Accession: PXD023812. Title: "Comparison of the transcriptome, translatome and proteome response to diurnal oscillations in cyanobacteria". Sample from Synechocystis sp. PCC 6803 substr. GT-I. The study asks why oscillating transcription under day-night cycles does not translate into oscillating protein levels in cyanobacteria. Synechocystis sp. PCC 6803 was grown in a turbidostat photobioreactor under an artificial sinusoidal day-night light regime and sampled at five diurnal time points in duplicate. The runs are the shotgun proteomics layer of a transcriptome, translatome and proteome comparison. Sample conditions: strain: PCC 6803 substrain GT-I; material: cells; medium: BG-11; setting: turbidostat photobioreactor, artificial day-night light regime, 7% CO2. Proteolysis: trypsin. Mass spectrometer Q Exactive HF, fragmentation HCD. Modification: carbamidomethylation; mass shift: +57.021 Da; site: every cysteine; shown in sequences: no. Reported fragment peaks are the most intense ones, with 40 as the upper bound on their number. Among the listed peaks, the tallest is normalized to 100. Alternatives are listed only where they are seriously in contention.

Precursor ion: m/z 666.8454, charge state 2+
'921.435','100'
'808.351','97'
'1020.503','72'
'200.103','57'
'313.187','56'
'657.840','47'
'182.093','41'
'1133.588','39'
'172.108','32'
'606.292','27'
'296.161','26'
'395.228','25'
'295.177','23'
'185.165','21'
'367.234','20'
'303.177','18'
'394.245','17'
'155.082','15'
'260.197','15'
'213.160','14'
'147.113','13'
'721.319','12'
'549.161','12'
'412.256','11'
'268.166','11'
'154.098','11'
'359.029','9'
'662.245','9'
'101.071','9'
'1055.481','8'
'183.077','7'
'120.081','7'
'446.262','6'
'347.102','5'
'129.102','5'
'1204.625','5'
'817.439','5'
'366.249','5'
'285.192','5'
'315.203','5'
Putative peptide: QAIVISDCGEIK (confidence 99%)
PTMs: only the fixed ones
Monoisotopic mass: 1331.6755 Da
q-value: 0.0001
Taxon: Synechocystis sp.
Interpreted peaks: a_1 at 101.07, y_1-H2O at 129.10, y_1 at 147.11, a_2 at 172.11, b_2-H2O at 182.09, b_2-NH3 at 183.08, internal IV-CO at 185.17, b_2 at 200.10, internal IV at 213.16, y_2 at 260.20, a_3 at 285.19, b_3-H2O at 295.18, b_3-NH3 at 296.16, b_3 at 313.19, internal CGE at 347.10, b_4-H2O at 394.25, b_4-NH3 at 395.23, b_4 at 412.26, y_4 at 446.26, y_5 at 606.29, precursor-H2O^2+ at 657.84, y_6 at 721.32, y_7 at 808.35, y_8 at 921.44, y_9 at 1020.50, b_10-H2O at 1055.48, y_10 at 1133.59, y_11 at 1204.63